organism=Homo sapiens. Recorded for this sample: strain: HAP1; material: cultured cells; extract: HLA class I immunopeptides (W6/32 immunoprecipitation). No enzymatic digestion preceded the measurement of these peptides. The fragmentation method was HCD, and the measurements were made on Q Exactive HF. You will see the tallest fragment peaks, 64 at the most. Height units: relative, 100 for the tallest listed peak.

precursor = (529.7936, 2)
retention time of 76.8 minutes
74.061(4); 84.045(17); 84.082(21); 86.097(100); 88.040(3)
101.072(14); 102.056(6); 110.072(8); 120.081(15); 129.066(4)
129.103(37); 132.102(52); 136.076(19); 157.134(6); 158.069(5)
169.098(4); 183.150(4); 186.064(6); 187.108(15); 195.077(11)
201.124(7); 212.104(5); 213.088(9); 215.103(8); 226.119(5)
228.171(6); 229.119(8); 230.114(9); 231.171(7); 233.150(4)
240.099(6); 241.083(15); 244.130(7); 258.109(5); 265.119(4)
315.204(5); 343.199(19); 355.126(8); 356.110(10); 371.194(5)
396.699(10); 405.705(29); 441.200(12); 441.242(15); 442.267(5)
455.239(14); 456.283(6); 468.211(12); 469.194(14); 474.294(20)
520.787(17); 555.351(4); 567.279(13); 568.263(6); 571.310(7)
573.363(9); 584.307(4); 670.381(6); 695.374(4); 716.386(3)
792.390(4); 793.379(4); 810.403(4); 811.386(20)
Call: QEDLVKDVL
Certainty: 99%
Modifications: none
Formula: C46H79N11O17
Theoretical neutral mass: 1057.5655 Da
Precursor mass error: +6.7 ppm
Share of listed intensity explained: 70%
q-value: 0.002
Species: Homo sapiens
Neutral mass: 1057.573 Da
Ions assigned: immonium E-H2O (84.045) | immonium K-NH3 (84.082) | immonium L/I (86.097) | immonium D (88.040) | a1 (101.072) | immonium E (102.056) | y1 (132.102) | int. DV-CO (187.108) | int. DL-CO (201.124) | int. DV (215.103) | int. VK (228.171) | int. DL (229.119) | a2 (230.114) | y2 (231.171) | b2-H2O (240.099) | b2-NH3 (241.083) | int. KD (244.130) | b2 (258.109) | int. VKD (343.199) | b3-H2O (355.126) | b3-NH3 (356.110) | b7-H2O++ (405.705) | int. VKDV (442.267) | b8-H2O++ (455.239) | y4-H2O (456.283) | b4-H2O (468.211) | b4-NH3 (469.194) | y4 (474.294) | precursor-H2O++ (520.787) | y5-H2O (555.351) | b5-H2O (567.279) | b5-NH3 (568.263) | y5 (573.363) | b6-H2O (695.374) | b7-H2O (810.403) | b7-NH3 (811.386)